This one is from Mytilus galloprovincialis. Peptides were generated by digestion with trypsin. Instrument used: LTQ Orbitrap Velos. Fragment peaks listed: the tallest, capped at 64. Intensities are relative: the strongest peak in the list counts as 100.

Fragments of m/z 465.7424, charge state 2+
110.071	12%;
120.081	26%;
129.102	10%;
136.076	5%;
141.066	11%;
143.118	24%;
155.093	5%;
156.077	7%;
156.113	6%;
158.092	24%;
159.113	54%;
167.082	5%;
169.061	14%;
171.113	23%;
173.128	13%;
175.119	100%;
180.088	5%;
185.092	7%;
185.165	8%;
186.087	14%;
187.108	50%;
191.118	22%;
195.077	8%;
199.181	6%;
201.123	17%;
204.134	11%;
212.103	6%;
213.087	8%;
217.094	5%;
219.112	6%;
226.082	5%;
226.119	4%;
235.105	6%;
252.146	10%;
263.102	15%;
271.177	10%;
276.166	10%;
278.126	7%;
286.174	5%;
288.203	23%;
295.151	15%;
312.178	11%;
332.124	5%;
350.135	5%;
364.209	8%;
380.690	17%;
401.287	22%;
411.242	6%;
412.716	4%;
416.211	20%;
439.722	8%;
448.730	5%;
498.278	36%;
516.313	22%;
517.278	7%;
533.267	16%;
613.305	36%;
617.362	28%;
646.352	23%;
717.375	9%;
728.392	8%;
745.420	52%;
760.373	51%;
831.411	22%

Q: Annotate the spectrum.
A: 175.12 = y1 | 312.18 = y2 | 411.24 = y3 | 498.28 = y4 | 613.31 = y5 | 760.37 = y6 | 380.69 = y6²⁺ | 831.41 = y7 | 416.21 = y7²⁺ | 171.11 = b2 | 158.09 = y1-NH3 | 295.15 = y2-NH3 | 143.12 = a2 | 159.11 = SV-CO internal | 187.11 = SV internal | 191.12 = AF-CO internal | 219.11 = AF internal | 263.10 = FD internal | 332.12 = FDS-H2O internal | 350.14 = FDS internal | 110.07 = imm H | 120.08 = imm F

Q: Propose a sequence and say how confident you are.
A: VAFDSVHR
Match confidence: secure, 99%
Not ruled out: nothing close